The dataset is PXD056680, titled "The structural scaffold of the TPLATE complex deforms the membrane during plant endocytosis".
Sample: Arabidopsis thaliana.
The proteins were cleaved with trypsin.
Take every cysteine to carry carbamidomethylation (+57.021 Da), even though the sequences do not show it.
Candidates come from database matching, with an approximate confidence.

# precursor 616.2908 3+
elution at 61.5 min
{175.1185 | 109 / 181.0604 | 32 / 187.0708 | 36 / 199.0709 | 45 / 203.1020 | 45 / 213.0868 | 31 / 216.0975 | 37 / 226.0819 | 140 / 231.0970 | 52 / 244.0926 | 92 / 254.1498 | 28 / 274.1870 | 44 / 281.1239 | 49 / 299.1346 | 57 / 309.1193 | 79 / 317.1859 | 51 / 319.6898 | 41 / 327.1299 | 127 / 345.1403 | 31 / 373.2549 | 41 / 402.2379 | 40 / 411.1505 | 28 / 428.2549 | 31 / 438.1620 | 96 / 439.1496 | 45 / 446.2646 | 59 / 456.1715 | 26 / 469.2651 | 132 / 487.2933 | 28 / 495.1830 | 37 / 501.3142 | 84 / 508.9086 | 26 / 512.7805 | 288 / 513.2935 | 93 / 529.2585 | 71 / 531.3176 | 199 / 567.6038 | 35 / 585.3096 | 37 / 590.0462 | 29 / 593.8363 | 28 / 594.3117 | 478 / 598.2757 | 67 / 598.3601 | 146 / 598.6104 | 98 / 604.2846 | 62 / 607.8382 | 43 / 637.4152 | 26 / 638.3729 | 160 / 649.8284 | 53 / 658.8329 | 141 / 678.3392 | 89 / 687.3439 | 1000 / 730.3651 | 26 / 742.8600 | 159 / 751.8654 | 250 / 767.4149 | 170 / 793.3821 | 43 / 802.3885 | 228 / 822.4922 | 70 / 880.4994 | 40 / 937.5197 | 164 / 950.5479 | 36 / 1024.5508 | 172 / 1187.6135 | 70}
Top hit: ENTEGEYSGLEHQVVR (0.99)
PTMs: none
Molecular formula: C77H119N23O30
Mass error: +0.7 ppm
Intensity explained: 72%
Bond coverage: 14 of 15
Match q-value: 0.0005
Residues whose order the peaks leave open: E1-N2
Labelled peaks: 175.1185 = y(1) +R | 274.1870 = y(2) +V | 373.2549 = y(3) +V | 501.3142 = y(4) +Q | 638.3729 = y(5) +H | 319.6898 = y(5) 2+ | 767.4149 = y(6) +E | 880.4994 = y(7) +L | 937.5197 = y(8) +G | 469.2651 = y(8) 2+ | 1024.5508 = y(9) +S | 512.7805 = y(9) 2+ | 1187.6135 = y(10) +Y | 594.3117 = y(10) 2+ | 658.8329 = y(11) 2+ +E | 687.3439 = y(12) 2+ +G | 751.8654 = y(13) 2+ +E | 802.3885 = y(14) 2+ +T | 244.0926 = b(2) +EN | 345.1403 = b(3) +T | 585.3096 = y(10)-H2O 2+ | 649.8284 = y(11)-H2O 2+ | 678.3392 = y(12)-H2O 2+ | 742.8600 = y(13)-H2O 2+ | 793.3821 = y(14)-H2O 2+ | 226.0819 = b(2)-H2O | 327.1299 = b(3)-H2O | 456.1715 = b(4)-H2O | 216.0975 = a(2) | 187.0708 = int(EG) | 203.1020 = int(TE-CO) | 213.0868 = int(TE-H2O) | 231.0970 = int(TE)